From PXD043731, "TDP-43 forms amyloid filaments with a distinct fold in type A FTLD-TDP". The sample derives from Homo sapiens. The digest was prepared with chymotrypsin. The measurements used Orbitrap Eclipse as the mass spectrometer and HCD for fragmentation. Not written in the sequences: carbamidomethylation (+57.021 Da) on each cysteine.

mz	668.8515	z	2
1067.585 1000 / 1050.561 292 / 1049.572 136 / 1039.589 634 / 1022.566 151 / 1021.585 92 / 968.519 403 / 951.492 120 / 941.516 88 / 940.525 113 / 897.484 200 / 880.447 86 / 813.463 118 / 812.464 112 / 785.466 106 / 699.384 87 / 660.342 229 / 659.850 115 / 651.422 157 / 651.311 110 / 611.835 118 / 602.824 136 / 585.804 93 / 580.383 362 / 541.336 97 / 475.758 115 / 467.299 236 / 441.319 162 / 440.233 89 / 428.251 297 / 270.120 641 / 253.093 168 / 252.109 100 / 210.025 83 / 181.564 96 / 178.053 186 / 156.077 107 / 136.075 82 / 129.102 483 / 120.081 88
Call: QAIDRAIEAVHN
Probability: 90%
Lower-ranked matches: -
Modifications: none
Bond coverage: 4 of 11
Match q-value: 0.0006
Species: Homo sapiens
Neutral mass: 1335.688 Da
Fragment assignments:
1067.585: b10
270.120: y2
1039.589: a10
968.519: b9
1050.561: b10-NH3
660.342: p-NH3++
897.484: b8
253.093: y2-NH3
1049.572: b10-H2O
602.824: b11++
951.492: b9-NH3
475.758: b9-H2O++
659.850: p-H2O++
940.525: a9
252.109: y2-H2O
440.233: y4
880.447: b8-NH3